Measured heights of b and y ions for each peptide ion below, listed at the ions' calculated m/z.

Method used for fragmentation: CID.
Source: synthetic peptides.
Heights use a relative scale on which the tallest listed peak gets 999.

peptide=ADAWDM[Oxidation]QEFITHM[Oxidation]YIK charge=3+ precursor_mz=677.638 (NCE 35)
(794.363;999) (y12++)
(887.402;493) (y13++)
(922.921;391) (y14++)
(736.849;67) (y11++)
(980.434;46) (y15++)
(663.332;40) (y10++)
(258.108;39) (b3)
(534.781;30) (y8++)
(444.188;26) (b4)
(808.402;17) (y6)
(559.215;16) (b5)
(942.900;15) (b15++)
(921.486;12) (y7)
(570.296;11) (y4)
(461.247;11) (y7++)
(599.302;10) (y9++)
(404.705;9) (y6++)
(707.354;8) (y5)
(706.250;8) (b6)
(963.351;7) (b8)
(1110.420;6) (b9)
(886.358;6) (b14++)
(212.134;3) (y3++)
(834.309;3) (b7)
(1068.555;3) (y8)
(731.309;2) (b12++)
(260.197;2) (y2)
(423.260;2) (y3)
(354.181;2) (y5++)
(1223.504;1) (b10)
(1197.597;1) (y9)
(1325.656;1) (y10)

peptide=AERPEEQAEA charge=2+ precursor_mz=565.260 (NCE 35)
(520.736;999) (b9++)
(911.422;262) (b8)
(840.385;149) (b7)
(357.188;120) (b3)
(201.087;94) (b2)
(773.331;92) (y7)
(712.326;75) (b6)
(420.696;45) (b7++)
(547.236;42) (y5)
(583.283;40) (b5)
(219.098;28) (y2)
(290.135;26) (y3)
(418.193;26) (y4)
(465.220;21) (y8++)
(929.432;16) (y8)
(529.741;11) (y9++)
(356.667;9) (b6++)
(1040.464;7) (b9)
(454.241;3) (b4)
(676.278;1) (y6)
(1058.475;1) (y9)
(292.145;1) (b5++)

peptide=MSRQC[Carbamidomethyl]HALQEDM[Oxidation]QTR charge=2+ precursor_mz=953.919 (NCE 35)
(1356.578;999) (b11)
(551.261;418) (y4)
(1241.551;177) (b10)
(666.288;79) (y5)
(871.366;79) (b7)
(984.450;71) (b8)
(800.329;68) (b6)
(844.883;62) (y13++)
(1112.509;44) (b9)
(663.270;40) (b5)
(888.399;39) (y14++)
(1244.569;35) (y10)
(375.181;35) (b3)
(1036.473;31) (y8)
(1107.510;25) (y9)
(795.330;23) (y6)
(404.225;18) (y3)
(866.864;17) (b14++)
(503.239;14) (b4)
(1532.658;13) (y12)
(1404.599;10) (y11)
(766.833;10) (y12++)
(1732.720;10) (b14)
(752.310;9) (b12++)
(702.803;7) (y11++)
(678.793;6) (b11++)
(1503.614;5) (b12)
(1688.759;5) (y13)
(621.279;4) (b10++)
(554.259;2) (y9++)
(492.729;1) (b8++)

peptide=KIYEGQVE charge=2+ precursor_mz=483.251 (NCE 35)
(818.441;999) (b7)
(719.372;577) (b6)
(247.129;344) (y2)
(148.060;255) (y1)
(534.292;252) (b4)
(409.724;225) (b7++)
(432.209;191) (y4)
(405.250;169) (b3)
(561.251;153) (y5)
(724.315;111) (y6)
(242.186;57) (b2)
(360.190;40) (b6++)
(591.314;28) (b5)
(375.187;20) (y3)
(837.399;4) (y7)
(267.650;2) (b4++)
(296.160;1) (b5++)

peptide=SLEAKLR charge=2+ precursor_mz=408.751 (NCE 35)
(616.378;999) (y5)
(487.335;636) (y4)
(201.123;326) (b2)
(308.692;231) (y5++)
(416.298;161) (y3)
(288.203;137) (y2)
(365.235;137) (y6++)
(330.166;96) (b3)
(175.119;74) (y1)
(642.382;30) (b6)
(401.203;21) (b4)
(244.171;20) (y4++)
(529.298;12) (b5)
(729.462;5) (y6)
(321.695;4) (b6++)
(265.153;1) (b5++)

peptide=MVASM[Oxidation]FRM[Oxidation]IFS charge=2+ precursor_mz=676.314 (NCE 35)
(623.793;999) (b10++)
(550.258;332) (b9++)
(536.221;313) (b5)
(1099.510;300) (b9)
(493.716;100) (b8++)
(1121.512;88) (y9)
(253.118;83) (y2)
(561.260;80) (y9++)
(816.407;66) (y6)
(1050.475;65) (y8)
(986.426;62) (b8)
(839.390;41) (b7)
(669.339;28) (y5)
(963.443;26) (y7)
(302.153;24) (b3)
(231.116;20) (b2)
(513.238;15) (y4)
(525.741;12) (y8++)
(389.185;11) (b4)
(366.202;8) (y3)
(482.225;8) (y7++)
(1246.578;6) (b10)
(420.199;4) (b7++)
(683.289;3) (b6)
(1220.580;2) (y10)
(335.173;1) (y5++)

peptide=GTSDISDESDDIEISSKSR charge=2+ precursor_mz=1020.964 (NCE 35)
(919.521;999) (y8)
(840.900;938) (y15++)
(564.310;891) (y5)
(1365.649;837) (y12)
(806.437;827) (y7)
(677.394;688) (y6)
(1236.607;677) (y11)
(1034.548;589) (y9)
(1567.708;563) (y14)
(941.929;390) (y17++)
(784.358;378) (y14++)
(1480.676;337) (y13)
(1149.575;285) (y10)
(1122.407;243) (b11)
(477.278;177) (y4)
(474.219;169) (b5)
(676.278;163) (b7)
(1007.380;153) (b10)
(805.321;125) (b8)
(933.908;125) (b18++)
(1364.534;115) (b13)
(898.413;104) (y16++)
(1235.491;85) (b12)
(1477.618;75) (b14)
(361.135;63) (b4)
(561.251;61) (b6)
(892.353;58) (b9)
(390.246;39) (y3)
(683.328;37) (y12++)
(1866.809;36) (b18)
(992.453;32) (y18++)
(1680.792;27) (y15)
(1564.650;25) (b15)
(618.807;22) (y11++)
(890.392;21) (b17++)
(1779.777;19) (b17)
(1651.682;12) (b16)
(1795.819;12) (y16)
(575.291;10) (y10++)

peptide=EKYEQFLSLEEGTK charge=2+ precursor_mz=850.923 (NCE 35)
(763.383;999) (y7)
(1023.536;795) (y9)
(876.467;665) (y8)
(1151.594;551) (y10)
(1443.700;539) (y12)
(1280.637;409) (y11)
(676.351;246) (y6)
(786.401;237) (y13++)
(563.267;214) (y5)
(434.225;187) (y4)
(421.208;170) (b3)
(938.462;159) (b7)
(1267.620;141) (b10)
(825.378;100) (b6)
(550.251;99) (b4)
(305.182;97) (y3)
(1138.578;94) (b9)
(1025.494;90) (b8)
(1396.663;78) (b11)
(678.309;61) (b5)
(722.354;48) (y12++)
(1554.732;45) (b13)
(777.870;37) (b13++)
(258.145;32) (b2)
(1453.685;20) (b12)
(512.271;16) (y9++)
(727.346;15) (b12++)
(513.251;6) (b8++)
(248.160;5) (y2)
(576.301;4) (y10++)
(634.314;3) (b10++)
(640.822;2) (y11++)
(382.195;1) (y7++)
(698.835;1) (b11++)
(1571.795;1) (y13)